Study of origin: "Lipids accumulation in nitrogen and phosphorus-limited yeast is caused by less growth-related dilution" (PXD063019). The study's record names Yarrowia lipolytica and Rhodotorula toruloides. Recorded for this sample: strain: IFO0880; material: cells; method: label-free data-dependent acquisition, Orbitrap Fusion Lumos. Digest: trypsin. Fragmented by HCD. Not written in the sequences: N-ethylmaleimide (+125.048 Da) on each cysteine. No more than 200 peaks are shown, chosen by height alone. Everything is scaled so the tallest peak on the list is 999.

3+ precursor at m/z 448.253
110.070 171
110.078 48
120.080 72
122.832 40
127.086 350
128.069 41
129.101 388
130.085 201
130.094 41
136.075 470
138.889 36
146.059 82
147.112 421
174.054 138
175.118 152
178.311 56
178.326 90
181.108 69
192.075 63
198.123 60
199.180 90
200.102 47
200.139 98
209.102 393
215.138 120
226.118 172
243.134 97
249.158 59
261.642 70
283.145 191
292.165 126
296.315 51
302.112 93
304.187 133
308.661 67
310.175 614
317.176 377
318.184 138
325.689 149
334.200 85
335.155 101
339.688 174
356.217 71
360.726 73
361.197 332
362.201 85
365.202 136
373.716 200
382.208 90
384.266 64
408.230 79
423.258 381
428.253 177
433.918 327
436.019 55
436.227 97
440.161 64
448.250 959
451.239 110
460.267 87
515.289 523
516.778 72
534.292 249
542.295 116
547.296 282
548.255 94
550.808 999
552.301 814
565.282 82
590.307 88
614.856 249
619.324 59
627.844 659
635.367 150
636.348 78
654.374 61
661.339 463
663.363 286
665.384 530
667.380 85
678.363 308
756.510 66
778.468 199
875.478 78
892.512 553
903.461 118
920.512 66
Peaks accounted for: nothing assigned
Peptide: not identified
Observed mass: 1341.737 Da